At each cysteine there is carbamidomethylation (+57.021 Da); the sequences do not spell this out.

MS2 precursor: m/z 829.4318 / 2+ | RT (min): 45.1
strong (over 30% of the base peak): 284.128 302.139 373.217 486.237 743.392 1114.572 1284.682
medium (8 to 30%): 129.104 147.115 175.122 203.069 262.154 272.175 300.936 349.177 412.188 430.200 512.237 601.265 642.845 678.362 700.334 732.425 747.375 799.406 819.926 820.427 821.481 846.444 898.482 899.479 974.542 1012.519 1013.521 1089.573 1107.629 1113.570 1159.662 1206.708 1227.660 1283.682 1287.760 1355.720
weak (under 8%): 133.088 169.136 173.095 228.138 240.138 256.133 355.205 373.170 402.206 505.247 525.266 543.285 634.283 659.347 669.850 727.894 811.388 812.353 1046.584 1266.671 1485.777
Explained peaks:
175.12,y1 +R
262.15,y2 +S
505.25,y4 +NE
634.28,y5 +E
747.38,y6 +I
846.44,y7 +V
974.54,y8 +K
1089.57,y9 +D
659.35,y11^2+ +DI
1485.78,y13 +PA
743.39,y13^2+
173.10,b2 +AT
820.43,p-H2O^2+
284.13,internal-PAD
Proposed peptide: ATPADIDKVIENESR (confidence 99%)
Modifications: none; Molecular formula: C69H116N20O27; Calculated mass: 1656.8319 Da; Error: +10.3 ppm; Explained intensity: 30%; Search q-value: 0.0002; Residues the ladder does not order: A1-T2, P3-A4, D5-I6, N12-E13
Likely co-fragmented peptide: DSVAGLTNVVVDHSDK/2 at m/z 828.43, with y1 147.12, b2 203.07, b3 302.14, y3 349.18, b5 430.20, y4 486.24, b6 543.29, y5 601.27, y6 700.33, y7 799.41, y8 898.48, y9 1012.52, y10 1113.57, y12 1283.68

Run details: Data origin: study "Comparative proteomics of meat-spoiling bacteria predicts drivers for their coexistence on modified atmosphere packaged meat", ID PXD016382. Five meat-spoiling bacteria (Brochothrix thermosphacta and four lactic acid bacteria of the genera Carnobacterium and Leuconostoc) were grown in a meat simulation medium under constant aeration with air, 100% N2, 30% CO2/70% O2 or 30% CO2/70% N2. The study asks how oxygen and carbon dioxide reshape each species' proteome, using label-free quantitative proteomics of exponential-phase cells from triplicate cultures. Sample conditions: material: bacterial cells; medium: meat simulation medium; time: exponential growth phase. The protease used was trypsin. Mass spectrometer: Q Exactive HF-X. Fragmentation method: HCD.